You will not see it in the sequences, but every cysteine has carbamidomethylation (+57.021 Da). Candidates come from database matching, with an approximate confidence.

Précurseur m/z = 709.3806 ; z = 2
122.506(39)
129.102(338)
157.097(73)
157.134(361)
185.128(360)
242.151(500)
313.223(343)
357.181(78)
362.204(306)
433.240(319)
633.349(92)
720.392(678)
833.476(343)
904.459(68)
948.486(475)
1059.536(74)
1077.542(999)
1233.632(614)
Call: LAGVEDISTVASQK
Estimated confidence: 99%
Molecular formula: C60H104N16O23
Error: +0.4 ppm
Share of listed intensity explained: 91%
Backbone bonds with an ion: 9 of 13
Source protein: DNA repair protein RAD50 (LOC113498435, A0A7E5W0S4)
Protein's organism: Trichoplusia ni
Stretches of unproven order: L1-A2, T9-V10, S12-K14
Peak annotations:
y3+ +SQK: 362.204
y4+ +A: 433.240
y6+ +TV: 633.349
y7+ +S: 720.392
y8+ +I: 833.476
y9+ +D: 948.486
y10+ +E: 1077.542
y12+ +GV: 1233.632
b2+ +LA: 185.128
b3+ +G: 242.151
y1-H2O+: 129.102
y10-H2O+: 1059.536
a2+: 157.134
internal-GV: 157.097

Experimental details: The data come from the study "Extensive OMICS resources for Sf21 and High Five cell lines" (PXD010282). Organisms in this study: Spodoptera frugiperda and Trichoplusia ni. Experimental condition: strain: High Five; material: cells; extract: tryptic peptides, high pH reversed-phase prefractionated; method: MaxQuant Andromeda peak list, HCD FTMS. Proteins were proteolysed with trypsin. Fragment m/z values are singly charged equivalents where a charge could be assigned, and as recorded otherwise.